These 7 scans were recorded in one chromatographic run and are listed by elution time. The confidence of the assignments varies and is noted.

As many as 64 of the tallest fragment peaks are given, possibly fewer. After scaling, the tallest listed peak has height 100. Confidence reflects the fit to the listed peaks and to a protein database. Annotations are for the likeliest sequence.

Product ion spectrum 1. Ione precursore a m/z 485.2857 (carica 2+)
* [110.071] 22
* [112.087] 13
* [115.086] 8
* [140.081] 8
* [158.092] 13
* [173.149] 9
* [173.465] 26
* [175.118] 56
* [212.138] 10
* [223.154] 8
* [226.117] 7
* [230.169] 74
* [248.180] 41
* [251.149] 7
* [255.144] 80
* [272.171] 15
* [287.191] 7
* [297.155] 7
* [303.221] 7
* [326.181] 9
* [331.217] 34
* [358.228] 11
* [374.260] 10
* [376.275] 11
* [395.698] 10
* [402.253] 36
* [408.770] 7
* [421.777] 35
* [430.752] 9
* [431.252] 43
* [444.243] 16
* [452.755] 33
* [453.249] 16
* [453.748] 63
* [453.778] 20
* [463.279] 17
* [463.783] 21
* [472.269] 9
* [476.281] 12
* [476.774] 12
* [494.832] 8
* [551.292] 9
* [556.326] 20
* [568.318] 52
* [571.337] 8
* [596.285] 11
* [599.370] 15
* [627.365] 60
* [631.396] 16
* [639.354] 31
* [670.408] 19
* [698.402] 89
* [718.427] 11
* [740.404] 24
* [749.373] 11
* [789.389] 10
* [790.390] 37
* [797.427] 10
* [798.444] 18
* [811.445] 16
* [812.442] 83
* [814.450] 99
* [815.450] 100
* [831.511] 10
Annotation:
mz,ion
175.118,y1
272.171,y2
568.318,y6
639.354,y7
331.217,b1
402.253,b2
556.326,b4
627.365,b5
698.402,b6
158.092,y1-NH3
255.144,y2-NH3
326.181,y3-NH3
551.292,y6-NH3
303.221,a1
374.260,a2
599.370,a5
670.408,a6
476.281,p-H2O^2
476.774,p-NH3^2
226.117,internal APG
297.155,internal APGA
112.087,imm R-NH3
230.169,whole tag
Plausible peptides: {"(tmt)-TAPGAAPR": 0.85}
Bond coverage: 6 of 7
Order not shown by the fragments: P3-G4

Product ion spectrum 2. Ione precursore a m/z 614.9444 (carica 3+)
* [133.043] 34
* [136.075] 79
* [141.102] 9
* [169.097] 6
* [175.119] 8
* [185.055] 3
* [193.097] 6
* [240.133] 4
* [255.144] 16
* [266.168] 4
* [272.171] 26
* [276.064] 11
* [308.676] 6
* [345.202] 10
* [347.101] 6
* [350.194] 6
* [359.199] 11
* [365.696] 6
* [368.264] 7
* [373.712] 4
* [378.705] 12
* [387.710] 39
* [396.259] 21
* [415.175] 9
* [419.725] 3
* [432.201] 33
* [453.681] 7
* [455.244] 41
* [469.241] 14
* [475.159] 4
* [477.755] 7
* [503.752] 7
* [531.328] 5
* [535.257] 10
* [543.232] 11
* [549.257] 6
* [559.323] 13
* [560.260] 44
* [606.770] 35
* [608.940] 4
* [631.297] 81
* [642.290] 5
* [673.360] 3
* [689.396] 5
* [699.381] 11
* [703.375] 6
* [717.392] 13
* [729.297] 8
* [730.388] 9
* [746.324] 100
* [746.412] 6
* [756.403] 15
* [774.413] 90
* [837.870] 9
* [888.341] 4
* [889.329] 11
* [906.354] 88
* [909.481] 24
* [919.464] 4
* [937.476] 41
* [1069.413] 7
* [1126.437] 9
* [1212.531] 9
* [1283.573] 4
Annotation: no assignments
Plausible peptides: no peptide assigned

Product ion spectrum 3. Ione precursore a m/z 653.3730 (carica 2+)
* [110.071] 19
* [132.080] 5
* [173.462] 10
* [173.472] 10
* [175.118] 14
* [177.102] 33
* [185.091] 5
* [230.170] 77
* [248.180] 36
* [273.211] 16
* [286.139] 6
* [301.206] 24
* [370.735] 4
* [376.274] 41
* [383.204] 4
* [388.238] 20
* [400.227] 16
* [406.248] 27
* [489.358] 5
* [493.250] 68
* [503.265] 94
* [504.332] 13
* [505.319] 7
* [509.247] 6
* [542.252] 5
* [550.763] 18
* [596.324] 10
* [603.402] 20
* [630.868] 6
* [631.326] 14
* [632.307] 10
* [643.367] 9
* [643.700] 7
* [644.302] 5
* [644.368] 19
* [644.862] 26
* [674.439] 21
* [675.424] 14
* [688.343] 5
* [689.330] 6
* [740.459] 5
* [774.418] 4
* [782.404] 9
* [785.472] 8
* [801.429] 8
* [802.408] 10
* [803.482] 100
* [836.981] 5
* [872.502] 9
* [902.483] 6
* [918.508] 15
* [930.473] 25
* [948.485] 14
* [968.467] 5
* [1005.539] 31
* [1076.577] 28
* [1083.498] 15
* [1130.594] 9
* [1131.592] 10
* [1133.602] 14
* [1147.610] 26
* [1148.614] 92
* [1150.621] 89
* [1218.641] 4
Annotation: no assignments
Plausible peptides: no peptide assigned

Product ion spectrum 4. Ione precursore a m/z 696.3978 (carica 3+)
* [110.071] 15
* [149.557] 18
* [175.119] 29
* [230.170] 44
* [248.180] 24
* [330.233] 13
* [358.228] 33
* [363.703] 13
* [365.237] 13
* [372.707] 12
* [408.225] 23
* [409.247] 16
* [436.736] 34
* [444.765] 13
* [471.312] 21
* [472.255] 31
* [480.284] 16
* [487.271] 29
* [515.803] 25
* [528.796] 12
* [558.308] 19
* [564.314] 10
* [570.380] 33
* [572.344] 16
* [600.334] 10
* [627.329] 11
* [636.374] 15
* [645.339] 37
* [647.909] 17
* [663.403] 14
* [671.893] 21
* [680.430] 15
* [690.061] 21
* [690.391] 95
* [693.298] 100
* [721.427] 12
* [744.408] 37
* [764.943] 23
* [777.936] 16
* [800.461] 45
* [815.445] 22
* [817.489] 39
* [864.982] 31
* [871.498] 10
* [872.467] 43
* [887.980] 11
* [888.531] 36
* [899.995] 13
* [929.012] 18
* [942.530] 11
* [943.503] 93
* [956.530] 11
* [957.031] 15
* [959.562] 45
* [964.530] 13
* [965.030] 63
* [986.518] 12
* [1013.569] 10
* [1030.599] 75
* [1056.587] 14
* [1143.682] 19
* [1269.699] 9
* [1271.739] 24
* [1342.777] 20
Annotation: no assignments
Plausible peptides: unassigned

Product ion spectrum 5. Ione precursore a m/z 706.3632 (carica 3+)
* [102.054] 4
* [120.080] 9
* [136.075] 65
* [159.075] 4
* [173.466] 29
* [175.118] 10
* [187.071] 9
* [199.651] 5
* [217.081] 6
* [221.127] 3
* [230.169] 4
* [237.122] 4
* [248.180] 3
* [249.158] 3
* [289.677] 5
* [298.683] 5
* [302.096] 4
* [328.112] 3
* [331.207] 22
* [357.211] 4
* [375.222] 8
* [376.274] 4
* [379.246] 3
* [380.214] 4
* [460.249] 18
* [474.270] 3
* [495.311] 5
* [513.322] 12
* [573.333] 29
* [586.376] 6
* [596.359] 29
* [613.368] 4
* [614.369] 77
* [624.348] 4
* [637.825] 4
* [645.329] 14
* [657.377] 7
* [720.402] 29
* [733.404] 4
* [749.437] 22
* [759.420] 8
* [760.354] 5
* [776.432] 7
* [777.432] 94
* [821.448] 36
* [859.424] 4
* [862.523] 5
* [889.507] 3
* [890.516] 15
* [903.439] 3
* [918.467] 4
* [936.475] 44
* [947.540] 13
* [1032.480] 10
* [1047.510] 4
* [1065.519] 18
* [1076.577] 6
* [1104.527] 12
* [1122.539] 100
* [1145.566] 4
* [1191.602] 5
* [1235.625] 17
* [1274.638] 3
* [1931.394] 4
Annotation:
mz,ion
175.118,y1
645.329,y6
760.354,y7
859.424,y8
657.377,b4
903.439,b6
1032.480,b7
1145.566,b8
102.054,imm E
230.169,whole tag
Plausible peptides: {"(tmt)-ANIEMDEIIVDPSSAQR": 0.75}

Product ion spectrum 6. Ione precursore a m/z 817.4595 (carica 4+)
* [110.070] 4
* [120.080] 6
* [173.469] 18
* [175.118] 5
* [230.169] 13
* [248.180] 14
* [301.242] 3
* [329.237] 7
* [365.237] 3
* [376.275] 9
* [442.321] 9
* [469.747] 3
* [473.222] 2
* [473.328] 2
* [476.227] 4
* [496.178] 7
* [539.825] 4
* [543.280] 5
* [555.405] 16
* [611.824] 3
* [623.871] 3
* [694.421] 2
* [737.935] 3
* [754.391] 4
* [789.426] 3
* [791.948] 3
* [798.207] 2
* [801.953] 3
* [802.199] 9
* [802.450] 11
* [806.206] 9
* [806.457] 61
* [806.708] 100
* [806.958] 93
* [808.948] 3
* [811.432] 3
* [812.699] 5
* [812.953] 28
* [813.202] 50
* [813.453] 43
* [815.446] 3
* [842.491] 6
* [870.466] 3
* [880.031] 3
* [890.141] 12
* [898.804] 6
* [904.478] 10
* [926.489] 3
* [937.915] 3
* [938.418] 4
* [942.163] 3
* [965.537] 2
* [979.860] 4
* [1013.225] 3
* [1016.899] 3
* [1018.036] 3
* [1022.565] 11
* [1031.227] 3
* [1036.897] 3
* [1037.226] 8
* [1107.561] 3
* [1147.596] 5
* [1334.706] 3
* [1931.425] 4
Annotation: no assignments
Plausible peptides: unknown

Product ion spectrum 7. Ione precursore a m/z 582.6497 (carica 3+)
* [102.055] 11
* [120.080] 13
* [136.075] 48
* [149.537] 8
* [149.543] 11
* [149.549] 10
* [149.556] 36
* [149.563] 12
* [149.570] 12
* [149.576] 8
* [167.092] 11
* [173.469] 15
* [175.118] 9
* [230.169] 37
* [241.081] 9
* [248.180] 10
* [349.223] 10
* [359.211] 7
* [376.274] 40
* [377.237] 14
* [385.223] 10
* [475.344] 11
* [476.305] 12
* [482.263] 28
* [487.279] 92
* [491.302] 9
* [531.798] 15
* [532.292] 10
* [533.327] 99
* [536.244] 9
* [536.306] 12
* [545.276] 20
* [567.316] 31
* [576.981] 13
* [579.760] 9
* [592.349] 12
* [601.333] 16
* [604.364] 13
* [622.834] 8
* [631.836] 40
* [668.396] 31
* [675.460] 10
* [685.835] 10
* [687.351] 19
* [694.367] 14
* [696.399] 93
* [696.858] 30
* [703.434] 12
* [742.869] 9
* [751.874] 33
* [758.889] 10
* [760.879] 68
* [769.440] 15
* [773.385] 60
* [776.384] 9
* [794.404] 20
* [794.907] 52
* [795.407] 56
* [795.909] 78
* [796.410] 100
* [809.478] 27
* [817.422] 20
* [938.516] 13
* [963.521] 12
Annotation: no assignments
Plausible peptides: no confident match

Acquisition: Species of origin: Thermochaetoides thermophila. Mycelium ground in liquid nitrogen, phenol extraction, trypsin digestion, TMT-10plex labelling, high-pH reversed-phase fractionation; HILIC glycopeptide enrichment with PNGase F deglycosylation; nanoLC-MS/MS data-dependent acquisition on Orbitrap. The sample: strain: CGMCC 3.17990; material: mycelium; medium: CCM medium; time: 3 days growth; temperature: 30, 50 and 55 °C mixed in one TMT set; fraction: 7. Proteolytic enzyme: trypsin. Instrument: Q Exactive Plus; fragmentation: HCD.